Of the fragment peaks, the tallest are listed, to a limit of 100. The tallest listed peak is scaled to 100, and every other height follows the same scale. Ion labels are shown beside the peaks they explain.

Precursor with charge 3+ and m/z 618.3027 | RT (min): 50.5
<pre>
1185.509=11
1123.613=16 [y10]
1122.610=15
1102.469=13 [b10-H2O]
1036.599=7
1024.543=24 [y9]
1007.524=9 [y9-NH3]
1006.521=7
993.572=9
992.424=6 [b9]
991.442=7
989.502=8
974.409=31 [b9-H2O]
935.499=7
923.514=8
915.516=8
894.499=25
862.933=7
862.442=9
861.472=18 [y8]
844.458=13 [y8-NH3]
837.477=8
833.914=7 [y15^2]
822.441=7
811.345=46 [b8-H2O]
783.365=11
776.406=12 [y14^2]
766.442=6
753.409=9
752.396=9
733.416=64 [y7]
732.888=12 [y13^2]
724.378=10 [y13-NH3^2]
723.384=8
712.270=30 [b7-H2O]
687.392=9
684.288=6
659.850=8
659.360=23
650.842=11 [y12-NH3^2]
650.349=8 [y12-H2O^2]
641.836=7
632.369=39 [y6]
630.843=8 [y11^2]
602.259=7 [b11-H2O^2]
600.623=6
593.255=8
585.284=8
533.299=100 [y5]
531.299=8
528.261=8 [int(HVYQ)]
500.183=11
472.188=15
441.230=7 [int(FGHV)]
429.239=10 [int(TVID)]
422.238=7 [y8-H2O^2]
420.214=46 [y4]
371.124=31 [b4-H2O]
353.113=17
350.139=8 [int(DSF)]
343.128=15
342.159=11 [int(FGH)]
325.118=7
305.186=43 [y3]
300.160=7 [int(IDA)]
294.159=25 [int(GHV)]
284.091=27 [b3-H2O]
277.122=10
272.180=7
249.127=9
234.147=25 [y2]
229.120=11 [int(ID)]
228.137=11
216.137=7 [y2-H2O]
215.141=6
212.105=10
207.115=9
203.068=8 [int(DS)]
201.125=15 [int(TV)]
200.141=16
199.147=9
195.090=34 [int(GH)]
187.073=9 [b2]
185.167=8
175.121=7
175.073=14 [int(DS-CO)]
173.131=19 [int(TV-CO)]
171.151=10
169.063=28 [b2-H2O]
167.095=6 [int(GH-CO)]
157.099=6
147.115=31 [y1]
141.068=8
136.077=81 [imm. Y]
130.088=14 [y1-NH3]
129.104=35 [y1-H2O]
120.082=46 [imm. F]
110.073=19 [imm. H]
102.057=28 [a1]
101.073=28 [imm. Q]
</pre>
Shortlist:
1. EGDSFGHVYQTVIDASK [0.99]
PTMs: none | Formula: C81H121N21O29 | Monoisotopic mass: 1851.8639 Da | Error: +12.1 ppm | Intensity explained: 72% | Bonds covered: 14 of 16 | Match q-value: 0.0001 | Precursor neutral mass: 1851.886 Da | Order not fixed by the main ion series: E1-G2, F5-G6

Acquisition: Conditions of this sample: material: bacterial cells; medium: meat simulation medium; time: exponential growth phase. Digestion of the proteins employed trypsin. Which instrument and fragmentation? Q Exactive HF-X and HCD.